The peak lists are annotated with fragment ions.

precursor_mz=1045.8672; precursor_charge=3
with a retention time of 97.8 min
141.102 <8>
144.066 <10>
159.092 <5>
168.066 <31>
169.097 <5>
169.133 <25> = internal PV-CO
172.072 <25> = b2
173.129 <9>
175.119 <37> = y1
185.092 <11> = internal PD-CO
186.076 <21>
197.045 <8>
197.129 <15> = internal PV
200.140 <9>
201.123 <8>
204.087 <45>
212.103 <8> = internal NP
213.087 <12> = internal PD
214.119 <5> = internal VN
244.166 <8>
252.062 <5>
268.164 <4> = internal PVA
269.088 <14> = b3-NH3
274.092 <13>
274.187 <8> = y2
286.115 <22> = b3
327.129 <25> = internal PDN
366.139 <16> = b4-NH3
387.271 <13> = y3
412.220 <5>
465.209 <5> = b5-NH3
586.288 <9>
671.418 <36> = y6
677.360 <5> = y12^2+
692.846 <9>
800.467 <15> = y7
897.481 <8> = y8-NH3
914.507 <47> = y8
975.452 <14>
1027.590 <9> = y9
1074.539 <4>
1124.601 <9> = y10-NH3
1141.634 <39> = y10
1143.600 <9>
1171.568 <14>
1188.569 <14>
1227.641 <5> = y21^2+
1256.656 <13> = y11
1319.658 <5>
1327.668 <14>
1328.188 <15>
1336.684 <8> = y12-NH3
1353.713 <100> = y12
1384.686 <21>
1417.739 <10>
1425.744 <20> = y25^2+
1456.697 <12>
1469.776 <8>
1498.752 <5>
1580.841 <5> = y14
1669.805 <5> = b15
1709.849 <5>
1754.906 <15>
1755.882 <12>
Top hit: NGNPVAENFRVEEVNLPDNINEGQVLVR
Match confidence: 99%
Runners-up: nothing close
Modifications: none | Molecular formula: C134H215N41O46 | Monoisotopic mass: 3134.5745 Da | Explained intensity: 60% | Backbone bonds with an ion: 15 of 27 | From protein: Prostaglandin reductase 2 (PTGR2, F6T1P0) | Neutral mass: 3134.580 Da

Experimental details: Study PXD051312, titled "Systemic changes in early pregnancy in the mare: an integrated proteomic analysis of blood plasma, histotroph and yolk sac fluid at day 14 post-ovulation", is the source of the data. Sample from Equus caballus. The sample was digested using trypsin. Fragmentation was carried out by HCD.